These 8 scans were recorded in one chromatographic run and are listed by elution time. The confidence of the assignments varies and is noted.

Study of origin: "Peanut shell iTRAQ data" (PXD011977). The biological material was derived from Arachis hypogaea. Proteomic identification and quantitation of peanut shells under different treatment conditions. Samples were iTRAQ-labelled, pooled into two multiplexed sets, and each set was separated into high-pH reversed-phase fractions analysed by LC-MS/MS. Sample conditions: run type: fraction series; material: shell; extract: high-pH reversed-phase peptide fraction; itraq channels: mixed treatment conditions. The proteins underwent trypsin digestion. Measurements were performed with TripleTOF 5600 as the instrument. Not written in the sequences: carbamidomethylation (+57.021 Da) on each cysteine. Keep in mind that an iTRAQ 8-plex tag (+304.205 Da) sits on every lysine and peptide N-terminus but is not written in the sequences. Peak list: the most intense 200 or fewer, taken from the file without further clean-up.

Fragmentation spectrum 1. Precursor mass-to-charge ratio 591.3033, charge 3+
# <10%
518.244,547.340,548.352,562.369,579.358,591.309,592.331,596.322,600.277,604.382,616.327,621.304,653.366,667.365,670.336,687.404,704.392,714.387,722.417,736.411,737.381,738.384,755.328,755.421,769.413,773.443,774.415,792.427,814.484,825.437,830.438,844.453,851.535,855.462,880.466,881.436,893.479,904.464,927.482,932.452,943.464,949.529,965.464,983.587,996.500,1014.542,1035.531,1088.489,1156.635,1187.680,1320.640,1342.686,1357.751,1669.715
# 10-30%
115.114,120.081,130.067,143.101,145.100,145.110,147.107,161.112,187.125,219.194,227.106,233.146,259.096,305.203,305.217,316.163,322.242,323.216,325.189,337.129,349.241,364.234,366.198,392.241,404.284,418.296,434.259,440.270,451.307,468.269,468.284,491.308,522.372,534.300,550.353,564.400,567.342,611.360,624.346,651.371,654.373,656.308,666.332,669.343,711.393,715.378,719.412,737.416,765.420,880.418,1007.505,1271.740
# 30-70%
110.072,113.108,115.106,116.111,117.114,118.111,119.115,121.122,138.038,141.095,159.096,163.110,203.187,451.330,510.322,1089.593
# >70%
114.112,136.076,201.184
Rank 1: YVSTHDVAYWAR
Posterior probability: 75%
Not ruled out: none in contention
What each peak is:
m/z 666.332: y5
m/z 468.269: b1
m/z 567.342: b2
m/z 654.373: b3
m/z 755.421: b4
m/z 1007.505: b6
m/z 737.416: b4-H2O
m/z 110.072: imm. H
m/z 136.076: imm. Y
m/z 113.108: reporter ion
m/z 114.112: reporter ion
m/z 115.106: reporter ion
m/z 115.114: reporter ion
m/z 116.111: reporter ion
m/z 117.114: reporter ion
m/z 118.111: reporter ion
m/z 119.115: reporter ion
m/z 121.122: reporter ion

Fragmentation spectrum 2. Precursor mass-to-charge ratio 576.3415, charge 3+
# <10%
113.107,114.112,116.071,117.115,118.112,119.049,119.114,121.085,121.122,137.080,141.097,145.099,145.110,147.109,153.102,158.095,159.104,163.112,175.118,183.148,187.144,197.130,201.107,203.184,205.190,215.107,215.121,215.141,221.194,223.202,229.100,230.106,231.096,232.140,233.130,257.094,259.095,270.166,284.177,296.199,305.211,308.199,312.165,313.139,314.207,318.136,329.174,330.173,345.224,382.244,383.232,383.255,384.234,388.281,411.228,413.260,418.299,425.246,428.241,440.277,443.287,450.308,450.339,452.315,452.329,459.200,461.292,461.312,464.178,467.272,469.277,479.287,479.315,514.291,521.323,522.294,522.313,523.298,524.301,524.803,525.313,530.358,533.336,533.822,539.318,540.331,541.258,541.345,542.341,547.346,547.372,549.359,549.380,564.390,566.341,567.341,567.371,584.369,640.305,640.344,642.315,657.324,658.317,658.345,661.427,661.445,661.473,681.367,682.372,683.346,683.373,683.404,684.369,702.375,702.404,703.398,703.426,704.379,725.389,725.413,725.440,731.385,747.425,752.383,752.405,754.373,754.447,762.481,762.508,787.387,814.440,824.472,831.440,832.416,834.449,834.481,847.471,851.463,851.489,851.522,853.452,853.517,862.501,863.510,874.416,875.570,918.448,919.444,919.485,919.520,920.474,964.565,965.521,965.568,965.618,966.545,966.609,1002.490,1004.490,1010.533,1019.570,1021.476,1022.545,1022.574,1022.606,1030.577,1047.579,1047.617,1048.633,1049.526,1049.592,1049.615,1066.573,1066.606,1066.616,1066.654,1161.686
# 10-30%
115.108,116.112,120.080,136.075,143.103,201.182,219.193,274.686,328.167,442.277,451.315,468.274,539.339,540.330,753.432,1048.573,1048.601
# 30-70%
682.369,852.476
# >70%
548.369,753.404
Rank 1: unknown

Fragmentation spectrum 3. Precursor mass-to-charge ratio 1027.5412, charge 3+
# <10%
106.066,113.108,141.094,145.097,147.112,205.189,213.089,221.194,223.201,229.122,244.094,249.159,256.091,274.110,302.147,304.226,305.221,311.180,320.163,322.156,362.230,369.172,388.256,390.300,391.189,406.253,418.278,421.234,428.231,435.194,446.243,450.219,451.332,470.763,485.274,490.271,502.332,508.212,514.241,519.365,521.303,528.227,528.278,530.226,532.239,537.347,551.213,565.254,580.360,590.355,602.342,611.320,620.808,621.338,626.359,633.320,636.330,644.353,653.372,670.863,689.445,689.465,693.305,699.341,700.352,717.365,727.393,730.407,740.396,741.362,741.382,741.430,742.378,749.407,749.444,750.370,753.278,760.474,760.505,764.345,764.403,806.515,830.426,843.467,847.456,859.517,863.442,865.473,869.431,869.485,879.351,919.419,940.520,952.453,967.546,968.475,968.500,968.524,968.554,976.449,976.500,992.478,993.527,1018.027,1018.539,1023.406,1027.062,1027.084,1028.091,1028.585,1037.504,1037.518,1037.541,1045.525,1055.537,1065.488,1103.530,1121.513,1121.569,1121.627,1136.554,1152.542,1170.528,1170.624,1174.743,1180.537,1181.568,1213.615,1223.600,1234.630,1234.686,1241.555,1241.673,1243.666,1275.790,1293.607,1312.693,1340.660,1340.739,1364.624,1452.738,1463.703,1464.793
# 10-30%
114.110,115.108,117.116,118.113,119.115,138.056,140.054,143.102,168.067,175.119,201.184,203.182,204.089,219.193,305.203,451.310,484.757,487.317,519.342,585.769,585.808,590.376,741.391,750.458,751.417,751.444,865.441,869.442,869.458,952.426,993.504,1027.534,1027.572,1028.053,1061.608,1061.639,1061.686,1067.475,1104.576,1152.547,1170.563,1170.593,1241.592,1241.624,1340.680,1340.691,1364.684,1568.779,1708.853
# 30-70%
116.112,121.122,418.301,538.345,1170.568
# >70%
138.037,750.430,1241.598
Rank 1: unidentified

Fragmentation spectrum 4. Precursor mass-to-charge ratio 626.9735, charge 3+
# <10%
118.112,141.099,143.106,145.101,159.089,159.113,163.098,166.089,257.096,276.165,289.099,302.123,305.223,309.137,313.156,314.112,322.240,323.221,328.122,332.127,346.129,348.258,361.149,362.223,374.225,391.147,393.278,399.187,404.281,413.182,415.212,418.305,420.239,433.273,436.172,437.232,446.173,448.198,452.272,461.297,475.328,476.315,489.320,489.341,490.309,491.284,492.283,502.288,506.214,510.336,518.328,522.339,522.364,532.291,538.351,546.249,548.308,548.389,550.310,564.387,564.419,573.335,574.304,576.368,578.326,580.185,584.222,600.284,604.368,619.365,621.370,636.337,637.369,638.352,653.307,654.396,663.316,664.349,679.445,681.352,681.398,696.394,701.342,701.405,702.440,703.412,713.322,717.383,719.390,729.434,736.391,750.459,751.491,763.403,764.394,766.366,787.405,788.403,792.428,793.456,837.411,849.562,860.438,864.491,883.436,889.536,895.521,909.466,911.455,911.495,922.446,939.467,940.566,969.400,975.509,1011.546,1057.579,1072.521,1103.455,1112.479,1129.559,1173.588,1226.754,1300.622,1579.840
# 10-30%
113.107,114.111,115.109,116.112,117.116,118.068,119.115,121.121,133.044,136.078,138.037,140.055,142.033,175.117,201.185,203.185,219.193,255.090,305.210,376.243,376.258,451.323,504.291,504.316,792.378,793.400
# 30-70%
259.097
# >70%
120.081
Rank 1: none found

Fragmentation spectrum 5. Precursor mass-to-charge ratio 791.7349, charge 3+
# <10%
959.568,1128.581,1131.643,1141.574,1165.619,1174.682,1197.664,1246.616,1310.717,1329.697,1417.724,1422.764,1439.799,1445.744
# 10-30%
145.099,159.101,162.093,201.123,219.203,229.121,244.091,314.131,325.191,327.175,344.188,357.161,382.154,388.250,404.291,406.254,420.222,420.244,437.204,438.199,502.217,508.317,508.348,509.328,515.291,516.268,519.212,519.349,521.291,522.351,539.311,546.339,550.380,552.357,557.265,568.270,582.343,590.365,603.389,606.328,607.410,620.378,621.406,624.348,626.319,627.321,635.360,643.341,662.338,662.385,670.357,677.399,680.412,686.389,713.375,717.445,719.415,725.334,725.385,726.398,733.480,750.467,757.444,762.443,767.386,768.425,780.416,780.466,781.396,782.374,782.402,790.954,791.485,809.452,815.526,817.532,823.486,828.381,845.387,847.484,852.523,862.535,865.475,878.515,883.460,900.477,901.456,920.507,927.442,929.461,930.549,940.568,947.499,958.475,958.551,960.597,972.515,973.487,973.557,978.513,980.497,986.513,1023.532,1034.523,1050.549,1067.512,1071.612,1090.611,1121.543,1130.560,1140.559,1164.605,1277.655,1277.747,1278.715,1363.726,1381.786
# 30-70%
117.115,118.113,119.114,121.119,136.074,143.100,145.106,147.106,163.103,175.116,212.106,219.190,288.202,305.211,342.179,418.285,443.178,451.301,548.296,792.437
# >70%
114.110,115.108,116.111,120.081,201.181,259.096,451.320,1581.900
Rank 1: SFADGFPNIFIENAEELR
Posterior probability: 65%
Not ruled out: none in contention
What each peak is:
m/z 175.116: y1
m/z 288.202: y2
m/z 973.487: y8
m/z 539.311: b2
m/z 725.385: b4
m/z 782.402: b5
m/z 929.461: b6
m/z 1140.559: b8
m/z 305.211: whole tag
m/z 114.110: reporter ion
m/z 115.108: reporter ion
m/z 116.111: reporter ion
m/z 117.115: reporter ion
m/z 118.113: reporter ion
m/z 119.114: reporter ion
m/z 121.119: reporter ion

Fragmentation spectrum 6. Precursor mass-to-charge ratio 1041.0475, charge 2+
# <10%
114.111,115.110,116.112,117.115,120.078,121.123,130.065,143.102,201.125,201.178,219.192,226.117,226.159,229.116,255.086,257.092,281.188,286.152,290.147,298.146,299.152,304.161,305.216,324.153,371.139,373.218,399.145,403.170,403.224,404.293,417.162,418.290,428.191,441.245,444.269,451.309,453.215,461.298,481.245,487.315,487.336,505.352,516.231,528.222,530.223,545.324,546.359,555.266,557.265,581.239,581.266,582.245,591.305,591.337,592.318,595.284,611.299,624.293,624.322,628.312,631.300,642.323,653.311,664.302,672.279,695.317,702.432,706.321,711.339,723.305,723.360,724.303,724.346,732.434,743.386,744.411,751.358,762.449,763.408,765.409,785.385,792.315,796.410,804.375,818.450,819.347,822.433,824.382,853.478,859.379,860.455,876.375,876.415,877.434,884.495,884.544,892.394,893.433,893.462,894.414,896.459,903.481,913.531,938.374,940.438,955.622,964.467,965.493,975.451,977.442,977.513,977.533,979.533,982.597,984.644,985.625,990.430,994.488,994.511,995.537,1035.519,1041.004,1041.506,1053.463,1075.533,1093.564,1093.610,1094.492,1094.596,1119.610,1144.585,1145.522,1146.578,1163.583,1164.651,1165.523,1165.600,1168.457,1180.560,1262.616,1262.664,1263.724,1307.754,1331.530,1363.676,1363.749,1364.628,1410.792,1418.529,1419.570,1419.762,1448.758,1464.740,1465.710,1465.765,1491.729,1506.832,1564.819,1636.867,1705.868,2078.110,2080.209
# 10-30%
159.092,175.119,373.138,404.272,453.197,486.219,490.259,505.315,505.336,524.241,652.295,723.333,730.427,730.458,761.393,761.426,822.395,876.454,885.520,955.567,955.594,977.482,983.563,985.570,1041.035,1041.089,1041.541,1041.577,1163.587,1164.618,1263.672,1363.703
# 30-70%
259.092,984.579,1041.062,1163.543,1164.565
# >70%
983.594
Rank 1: unidentified

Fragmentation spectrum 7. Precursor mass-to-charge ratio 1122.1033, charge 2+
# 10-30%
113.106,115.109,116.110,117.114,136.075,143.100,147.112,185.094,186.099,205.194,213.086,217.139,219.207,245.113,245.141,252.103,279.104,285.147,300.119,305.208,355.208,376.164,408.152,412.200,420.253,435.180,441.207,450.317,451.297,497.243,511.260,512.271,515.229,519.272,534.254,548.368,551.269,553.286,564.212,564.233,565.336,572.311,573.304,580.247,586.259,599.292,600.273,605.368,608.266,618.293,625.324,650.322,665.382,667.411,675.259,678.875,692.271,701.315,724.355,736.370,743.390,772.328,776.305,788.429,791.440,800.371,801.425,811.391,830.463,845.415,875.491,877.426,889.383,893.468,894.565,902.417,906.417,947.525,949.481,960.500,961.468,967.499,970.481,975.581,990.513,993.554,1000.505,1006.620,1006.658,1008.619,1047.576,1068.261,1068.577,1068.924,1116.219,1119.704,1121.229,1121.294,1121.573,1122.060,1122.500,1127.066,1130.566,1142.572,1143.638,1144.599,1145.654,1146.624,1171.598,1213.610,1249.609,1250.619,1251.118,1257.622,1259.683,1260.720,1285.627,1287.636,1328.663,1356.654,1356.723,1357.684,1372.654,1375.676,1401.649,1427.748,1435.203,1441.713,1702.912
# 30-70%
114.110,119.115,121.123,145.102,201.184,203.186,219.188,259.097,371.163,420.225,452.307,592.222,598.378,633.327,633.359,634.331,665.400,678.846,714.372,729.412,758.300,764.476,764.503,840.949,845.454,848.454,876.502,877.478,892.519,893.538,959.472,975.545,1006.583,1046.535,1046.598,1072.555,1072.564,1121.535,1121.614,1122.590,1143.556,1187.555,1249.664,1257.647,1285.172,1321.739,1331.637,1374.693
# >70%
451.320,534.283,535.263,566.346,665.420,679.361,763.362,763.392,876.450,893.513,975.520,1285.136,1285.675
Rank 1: unknown

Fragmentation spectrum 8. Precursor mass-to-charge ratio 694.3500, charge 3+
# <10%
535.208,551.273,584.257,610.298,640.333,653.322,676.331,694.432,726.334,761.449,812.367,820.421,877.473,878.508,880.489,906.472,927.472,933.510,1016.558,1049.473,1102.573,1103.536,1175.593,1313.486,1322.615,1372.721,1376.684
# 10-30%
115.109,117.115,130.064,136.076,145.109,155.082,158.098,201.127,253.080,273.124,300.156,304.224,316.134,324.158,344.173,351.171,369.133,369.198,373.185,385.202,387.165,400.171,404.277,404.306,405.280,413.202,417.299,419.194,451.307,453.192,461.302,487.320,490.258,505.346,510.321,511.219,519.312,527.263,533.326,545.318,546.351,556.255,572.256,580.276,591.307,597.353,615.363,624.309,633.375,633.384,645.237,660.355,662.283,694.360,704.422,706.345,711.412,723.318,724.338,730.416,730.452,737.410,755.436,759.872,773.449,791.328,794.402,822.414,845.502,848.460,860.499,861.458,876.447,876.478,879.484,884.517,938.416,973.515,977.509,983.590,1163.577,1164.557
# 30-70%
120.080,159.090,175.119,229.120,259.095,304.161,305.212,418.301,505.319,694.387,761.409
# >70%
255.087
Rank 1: no peptide assigned